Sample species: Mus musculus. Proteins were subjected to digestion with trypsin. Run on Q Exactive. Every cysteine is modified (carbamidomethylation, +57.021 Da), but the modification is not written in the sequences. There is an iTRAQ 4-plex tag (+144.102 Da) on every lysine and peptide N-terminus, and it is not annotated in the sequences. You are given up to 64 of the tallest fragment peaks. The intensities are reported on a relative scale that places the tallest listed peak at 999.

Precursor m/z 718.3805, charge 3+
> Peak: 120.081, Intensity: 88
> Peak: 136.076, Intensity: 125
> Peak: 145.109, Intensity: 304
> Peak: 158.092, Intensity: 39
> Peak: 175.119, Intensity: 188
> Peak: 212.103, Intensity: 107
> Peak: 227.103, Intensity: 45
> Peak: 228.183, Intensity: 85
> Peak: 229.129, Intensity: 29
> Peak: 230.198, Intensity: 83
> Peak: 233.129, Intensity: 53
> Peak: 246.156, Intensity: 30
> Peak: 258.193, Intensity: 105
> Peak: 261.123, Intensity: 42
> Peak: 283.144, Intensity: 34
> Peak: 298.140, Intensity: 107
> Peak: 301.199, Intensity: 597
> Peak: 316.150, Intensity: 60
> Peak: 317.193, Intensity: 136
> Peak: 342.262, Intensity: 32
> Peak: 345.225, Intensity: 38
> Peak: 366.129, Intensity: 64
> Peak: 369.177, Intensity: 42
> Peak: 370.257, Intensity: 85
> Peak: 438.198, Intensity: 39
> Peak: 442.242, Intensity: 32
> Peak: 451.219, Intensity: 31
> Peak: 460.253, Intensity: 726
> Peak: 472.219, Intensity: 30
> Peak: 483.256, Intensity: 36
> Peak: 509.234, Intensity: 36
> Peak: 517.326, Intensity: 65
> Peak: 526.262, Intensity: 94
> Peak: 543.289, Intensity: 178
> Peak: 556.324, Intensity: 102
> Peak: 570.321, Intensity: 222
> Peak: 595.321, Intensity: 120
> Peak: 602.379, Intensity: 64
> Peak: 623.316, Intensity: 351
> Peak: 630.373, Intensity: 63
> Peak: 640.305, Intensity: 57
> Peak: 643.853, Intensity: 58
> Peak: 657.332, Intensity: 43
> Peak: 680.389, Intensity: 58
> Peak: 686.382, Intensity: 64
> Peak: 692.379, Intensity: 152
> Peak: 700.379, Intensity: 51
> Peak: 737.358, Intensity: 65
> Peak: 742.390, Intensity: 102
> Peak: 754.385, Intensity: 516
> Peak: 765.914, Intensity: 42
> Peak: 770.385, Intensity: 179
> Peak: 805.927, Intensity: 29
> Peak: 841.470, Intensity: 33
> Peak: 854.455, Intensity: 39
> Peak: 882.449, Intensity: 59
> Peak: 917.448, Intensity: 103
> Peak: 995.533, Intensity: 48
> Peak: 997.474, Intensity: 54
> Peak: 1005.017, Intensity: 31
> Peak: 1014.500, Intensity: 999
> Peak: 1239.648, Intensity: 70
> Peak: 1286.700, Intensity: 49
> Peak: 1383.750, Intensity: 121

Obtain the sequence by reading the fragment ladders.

Precursor m/z = 718.3805, charge = 3+, neutral mass = 2152.120 Da.

y-ion series, C-terminus onward, starting at 19.018 (water plus a proton):
y1 175.119: +156.101 = R
y2 246.156: +71.037 = A
y3 317.193: +71.037 = A
y5 543.289: +226.096 = possibly E + P (order not shown)
y6 657.332: +114.043 = N
y7 754.385: +97.053 = P
y8 917.448: +163.063 = Y
y9 1014.500: +97.052 = P
y10 1286.700: +272.200 = K(+144.10)
y11 1383.750: +97.050 = P
From the final y ion to the whole peptide (MH+): 769.38 = unidentified residues

From the N-terminus, the b series, with one proton (1.007) as its origin:
b1 258.193: +257.186 = L/I with the terminal +144.10
b2 345.225: +87.032 = S
b3 460.253: +115.028 = D
b4 623.316: +163.063 = Y
b5 770.385: +147.069 = F

Putting the steps together: LSDYFPKPYPN(226.096 Da)AAR. This is not a full sequence. Leu and Ile weigh the same, so both are written L.

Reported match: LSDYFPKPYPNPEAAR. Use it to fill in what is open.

The gap of 226.096 is PE, calculated 226.095.
Its calculated mass is 2152.120 Da, and the precursor gives 2152.120.

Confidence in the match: high, 99%
Peak identities:
120.081 F immonium
136.076 Y immonium
145.109 tag ion
158.092 y1-NH3+
175.119 y1+
212.103 int PN
227.103 int PE
229.129 y2-NH3+
230.198 a1+
233.129 int PY-CO
246.156 y2+
258.193 b1+
261.123 int PY
298.140 int PEA
317.193 y3+
342.262 int PK-CO
345.225 b2+
366.129 int SDY
369.177 int PEAA
370.257 int PK
438.198 int PNPE
442.242 b3-H2O+
460.253 b3+
472.219 int PYPN
509.234 int PNPEA
517.326 int FPK
526.262 y5-NH3+
543.289 y5+
570.321 b7++
595.321 a4+
623.316 b4+
630.373 int PKPY
640.305 y6-NH3+
643.853 y10++
657.332 y6+
680.389 int YFPK
692.379 y11++
700.379 b9++
737.358 y7-NH3+
742.390 a5+
754.385 y7+
765.914 y12++
770.385 b5+
805.927 b11++
841.470 int PKPYPN
854.455 b12++
917.448 y8+
997.474 y9-NH3+
1014.500 y9+
1286.700 y10+
1383.750 y11+